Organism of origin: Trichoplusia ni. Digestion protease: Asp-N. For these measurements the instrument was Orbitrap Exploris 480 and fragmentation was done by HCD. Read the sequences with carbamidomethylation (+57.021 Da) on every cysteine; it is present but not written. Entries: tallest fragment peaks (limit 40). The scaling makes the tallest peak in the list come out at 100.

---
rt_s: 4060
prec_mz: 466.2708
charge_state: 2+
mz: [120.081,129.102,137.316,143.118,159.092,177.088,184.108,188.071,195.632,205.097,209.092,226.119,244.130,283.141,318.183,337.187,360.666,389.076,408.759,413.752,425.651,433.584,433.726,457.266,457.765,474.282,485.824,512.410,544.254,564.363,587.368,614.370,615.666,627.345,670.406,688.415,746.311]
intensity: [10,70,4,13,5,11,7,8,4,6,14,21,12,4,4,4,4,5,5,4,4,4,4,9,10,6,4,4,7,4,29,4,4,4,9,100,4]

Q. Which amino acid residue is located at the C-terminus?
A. Tryptophan, W.

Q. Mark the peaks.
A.
y1 +W: 205.097
y2 +L: 318.183
y3 +R: 474.282
y4 +L: 587.368
y5 +T: 688.415
y6^2 +K: 408.759
b2 +DK: 244.130
y5-H2O: 670.406
b2-H2O: 226.119
parent-H2O^2: 457.266
W immonium: 159.092
parent-H2O^2 13C: 457.765

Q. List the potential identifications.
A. DKTLRLW (confident, 98%)

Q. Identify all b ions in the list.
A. b2.